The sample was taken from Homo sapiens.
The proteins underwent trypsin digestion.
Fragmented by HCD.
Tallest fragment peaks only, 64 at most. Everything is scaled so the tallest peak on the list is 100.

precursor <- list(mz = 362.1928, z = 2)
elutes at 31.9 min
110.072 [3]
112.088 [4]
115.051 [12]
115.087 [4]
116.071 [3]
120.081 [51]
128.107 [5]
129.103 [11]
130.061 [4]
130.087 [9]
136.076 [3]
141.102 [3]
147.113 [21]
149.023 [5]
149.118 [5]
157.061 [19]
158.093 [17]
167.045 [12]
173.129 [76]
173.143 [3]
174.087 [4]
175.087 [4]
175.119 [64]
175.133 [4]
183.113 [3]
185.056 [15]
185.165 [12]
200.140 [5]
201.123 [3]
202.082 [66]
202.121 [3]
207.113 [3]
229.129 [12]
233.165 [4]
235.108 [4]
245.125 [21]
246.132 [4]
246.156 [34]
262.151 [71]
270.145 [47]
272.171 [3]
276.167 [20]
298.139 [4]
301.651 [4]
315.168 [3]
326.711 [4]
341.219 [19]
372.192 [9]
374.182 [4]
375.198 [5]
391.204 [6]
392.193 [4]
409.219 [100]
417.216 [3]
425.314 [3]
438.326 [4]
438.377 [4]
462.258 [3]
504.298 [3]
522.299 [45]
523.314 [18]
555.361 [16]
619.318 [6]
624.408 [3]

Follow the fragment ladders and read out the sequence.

At charge 2+, a precursor m/z of 362.1928 gives a neutral mass of 722.371 Da.

Stepping through the y ions from the C-terminus, beginning from water plus a proton (19.018):
y1 175.119: +156.101 = R
y2 262.151: +87.032 = S
y3 409.219: +147.068 = F
y4 522.299: +113.080 = L/I
MH+ - last y ion: 201.08 = a gap that fits N + S (order open)

Take a proton (1.007) as the start and read the b series from the N-terminus:
b2 202.082: +201.075 = a gap that fits N + S (order open)
b3 315.168: +113.086 = L/I
End of the b ladder to MH+ - H2O: 390.20 = an unread stretch

What the steps support is <201.075>LFSR; they leave the rest open. Read L as L or I.

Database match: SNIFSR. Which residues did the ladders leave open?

SN accounts for the 201.075 gap (calc. 201.075).
Whole peptide: calculated 722.371 Da, measured 722.371.

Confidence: 85%
Identified fragments: 175.12 y1, 262.15 y2, 409.22 y3, 522.30 y4, 202.08 b2, 315.17 b3, 158.09 y1-NH3, 245.13 y2-NH3, 392.19 y3-NH3, 504.30 y4-H2O, 619.32 y5-NH3, 185.06 b2-NH3, 298.14 b3-NH3, 174.09 a2, 207.11 int. FS-CO, 235.11 int. FS, 112.09 R-NH3 immonium, 120.08 F immonium